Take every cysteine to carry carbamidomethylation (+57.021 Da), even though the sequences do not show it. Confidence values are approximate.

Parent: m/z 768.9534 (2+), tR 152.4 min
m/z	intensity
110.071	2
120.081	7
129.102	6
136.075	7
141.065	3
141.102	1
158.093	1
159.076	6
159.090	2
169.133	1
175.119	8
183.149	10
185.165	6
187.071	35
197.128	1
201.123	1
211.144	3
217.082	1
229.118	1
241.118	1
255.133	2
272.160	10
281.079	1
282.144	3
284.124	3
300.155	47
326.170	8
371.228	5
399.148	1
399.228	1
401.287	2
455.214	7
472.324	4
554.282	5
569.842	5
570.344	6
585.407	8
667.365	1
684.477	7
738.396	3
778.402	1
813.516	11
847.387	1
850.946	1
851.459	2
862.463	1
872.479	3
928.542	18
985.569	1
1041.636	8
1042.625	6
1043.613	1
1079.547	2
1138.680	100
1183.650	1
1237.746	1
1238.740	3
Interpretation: GELVPLDEVLALLR (99%)
Elemental formula: C70H121N17O21
Monoisotopic mass: 1535.8923 Da
Precursor mass error: -0.0 ppm
Matched intensity: 83%
Order not shown by the fragments: G1-E2
Peak assignments: 1138.680 y10; 300.155 b3; 187.071 b2; 928.542 y8; 813.516 y7; 183.149 internal PL-CO; 272.160 a3; 585.407 y5; 175.119 y1; 326.170 internal PLD; 1041.636 y9; 455.214 internal PLDE; 684.477 y6; 570.344 y10 2+ 13C; 159.076 a2; 569.842 y10 2+; 371.228 a4; 554.282 internal PLDEV; 472.324 y4; 211.144 internal PL; 282.144 b3-H2O; 401.287 y3; 197.128 internal VP; 169.133 internal VP-CO; 667.365 internal PLDEVL; 201.123 internal LD-CO; 158.093 y1-NH3; 1237.746 y11; 229.118 internal LD; 399.228 b4

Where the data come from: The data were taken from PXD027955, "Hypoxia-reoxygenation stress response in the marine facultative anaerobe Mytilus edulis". The biological source of the sample is Mytilus edulis. Sample conditions: material: digestive gland mitochondria; extract: phosphoprotein enrichment; treatment: normoxic control. Enzyme used for proteolysis: trypsin. Note that the instrument was Q Exactive.